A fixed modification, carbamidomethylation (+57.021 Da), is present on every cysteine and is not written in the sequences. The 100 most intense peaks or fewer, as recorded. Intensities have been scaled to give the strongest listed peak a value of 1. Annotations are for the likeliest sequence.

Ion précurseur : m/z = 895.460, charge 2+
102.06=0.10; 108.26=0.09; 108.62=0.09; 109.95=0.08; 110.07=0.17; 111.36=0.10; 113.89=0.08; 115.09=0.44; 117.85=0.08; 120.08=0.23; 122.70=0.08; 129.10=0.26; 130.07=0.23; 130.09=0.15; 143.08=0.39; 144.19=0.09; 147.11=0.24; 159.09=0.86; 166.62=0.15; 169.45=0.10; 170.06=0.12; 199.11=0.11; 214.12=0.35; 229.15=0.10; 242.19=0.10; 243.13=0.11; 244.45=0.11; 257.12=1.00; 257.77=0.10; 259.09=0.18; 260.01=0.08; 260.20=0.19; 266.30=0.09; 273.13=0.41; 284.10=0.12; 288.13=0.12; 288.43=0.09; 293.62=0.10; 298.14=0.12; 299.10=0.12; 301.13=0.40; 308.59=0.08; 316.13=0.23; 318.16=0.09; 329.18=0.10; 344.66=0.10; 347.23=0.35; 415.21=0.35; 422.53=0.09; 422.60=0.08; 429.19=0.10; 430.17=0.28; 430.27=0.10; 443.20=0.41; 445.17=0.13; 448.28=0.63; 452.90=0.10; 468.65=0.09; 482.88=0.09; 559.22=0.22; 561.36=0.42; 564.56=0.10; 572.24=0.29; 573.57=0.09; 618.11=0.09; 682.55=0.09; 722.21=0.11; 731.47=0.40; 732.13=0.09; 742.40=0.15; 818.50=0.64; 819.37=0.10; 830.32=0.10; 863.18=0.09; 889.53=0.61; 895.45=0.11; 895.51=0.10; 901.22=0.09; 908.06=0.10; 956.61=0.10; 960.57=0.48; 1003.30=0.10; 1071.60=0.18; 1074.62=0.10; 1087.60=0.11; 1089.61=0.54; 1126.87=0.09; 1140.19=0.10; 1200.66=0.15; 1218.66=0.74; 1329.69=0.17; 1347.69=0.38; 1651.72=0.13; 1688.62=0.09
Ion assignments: immonium E 102.06, a1 115.09, y1-H2O 129.10, y1-NH3 130.09, b1 143.08, y1 147.11, immonium W 159.09, y2-H2O 242.19, b2 257.12, EE internal 259.09, y2 260.20, NW-CO internal 273.13, WE-CO internal 288.13, NW internal 301.13, WE internal 316.13, ASGL internal 329.18, y3 347.23, a3 415.21, NWE internal 430.17, y4-H2O 430.27, b3 443.20, WEE internal 445.17, y4 448.28, NWEE internal 559.22, y5 561.36, b4 572.24, y7 731.47, y8 818.50, b6 830.32, y9 889.53, precursor++ 895.45, y10 960.57, y11-H2O 1071.60, y11 1089.61, y12-H2O 1200.66, y12 1218.66, y13-H2O 1329.69, y13 1347.69
Proposed sequence: (carb)-VNWEEEAASGLLTSLK (prob. 99%)
Modified residues: carbamylation on the N-terminus | Calculated monoisotopic mass: 1788.8894 Da | Species: Homo sapiens | Order not shown by the fragments: G10-L11

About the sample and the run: The origin of the sample is Homo sapiens. Recorded for this sample: clinical group: histologically normal; time: adult; material: lung; extract: basic reversed-phase peptide fractionation; method: basic reversed-phase fractionation, LTQ Orbitrap Velos; fraction: 21. Protease used: trypsin. Fragmentation mode: HCD.